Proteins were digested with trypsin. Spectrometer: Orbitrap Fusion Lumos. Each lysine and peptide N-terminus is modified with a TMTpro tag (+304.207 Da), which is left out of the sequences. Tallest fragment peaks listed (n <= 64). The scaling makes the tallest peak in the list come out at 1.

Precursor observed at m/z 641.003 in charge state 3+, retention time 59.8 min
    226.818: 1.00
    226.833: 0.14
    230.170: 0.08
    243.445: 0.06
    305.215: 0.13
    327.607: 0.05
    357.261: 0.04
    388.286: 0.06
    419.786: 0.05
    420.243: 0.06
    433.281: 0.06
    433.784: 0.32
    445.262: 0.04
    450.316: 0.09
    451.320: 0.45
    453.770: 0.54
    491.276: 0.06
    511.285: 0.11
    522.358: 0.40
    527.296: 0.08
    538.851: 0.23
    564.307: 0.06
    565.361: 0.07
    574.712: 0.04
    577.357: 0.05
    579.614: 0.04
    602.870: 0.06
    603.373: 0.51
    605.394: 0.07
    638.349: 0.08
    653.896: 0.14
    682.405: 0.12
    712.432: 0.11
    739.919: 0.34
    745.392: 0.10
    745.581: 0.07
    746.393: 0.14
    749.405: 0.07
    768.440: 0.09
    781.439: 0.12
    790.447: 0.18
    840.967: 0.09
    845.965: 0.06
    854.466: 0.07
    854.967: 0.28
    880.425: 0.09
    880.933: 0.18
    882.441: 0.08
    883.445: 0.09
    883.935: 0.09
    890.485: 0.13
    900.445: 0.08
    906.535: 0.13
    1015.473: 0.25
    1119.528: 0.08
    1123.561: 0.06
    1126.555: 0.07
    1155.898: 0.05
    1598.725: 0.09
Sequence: DAFFDDPKSDR (very strong, 98%)
Modified residues: only the fixed ones | Molecular formula: C73[13C]14H131N17[15N]4O27 | Theoretical neutral mass: 1919.9874 Da | Bonds covered: 5 of 10 | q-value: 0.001 | Precursor neutral mass: 1919.987 Da | Residues the ladder does not order: F4-D5, P7-R11
Fragment ions: {"whole tag": 305.215, "b1": 420.243, "y5-NH3^2": 445.262, "y5^2": 453.770, "b2": 491.276, "y6^2": 511.285, "b3": 638.349, "b5-H2O": 882.441, "b5-H2O isotope": 883.445, "b5": 900.445, "y5": 906.535, "b6": 1015.473}